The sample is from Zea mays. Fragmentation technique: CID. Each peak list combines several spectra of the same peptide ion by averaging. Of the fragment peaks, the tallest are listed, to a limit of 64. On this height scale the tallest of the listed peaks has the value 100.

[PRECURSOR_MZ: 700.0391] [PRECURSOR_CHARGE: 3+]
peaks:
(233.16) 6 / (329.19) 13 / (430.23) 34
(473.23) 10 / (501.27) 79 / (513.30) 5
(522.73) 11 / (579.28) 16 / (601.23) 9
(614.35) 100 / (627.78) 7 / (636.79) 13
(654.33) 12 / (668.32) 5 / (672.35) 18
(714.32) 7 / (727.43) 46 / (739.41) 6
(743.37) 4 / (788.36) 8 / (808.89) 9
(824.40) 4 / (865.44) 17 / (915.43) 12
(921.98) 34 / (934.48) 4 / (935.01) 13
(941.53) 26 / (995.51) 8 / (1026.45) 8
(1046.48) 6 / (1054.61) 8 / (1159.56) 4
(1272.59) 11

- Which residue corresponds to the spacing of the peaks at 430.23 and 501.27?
  Difference 71.04, in line with alanine (A) (residue mass 71.04).

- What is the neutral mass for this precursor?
  The expression (m/z − 1.00728) × 3 evaluates to 2097.095 Da.

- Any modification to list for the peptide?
  None to report.

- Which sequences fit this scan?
  TQLESLDQELDVIIATPGR
Posterior probability: 99%
Close rivals: none in contention

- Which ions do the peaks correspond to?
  [(329.19, "y3"), (430.23, "y4"), (501.27, "y5"), (614.35, "y6"), (654.33, "b6-H2O"), (672.35, "b6"), (727.43, "y7"), (915.43, "b8"), (941.53, "y9"), (1026.45, "b9-H2O"), (1054.61, "y10"), (1272.59, "b11")]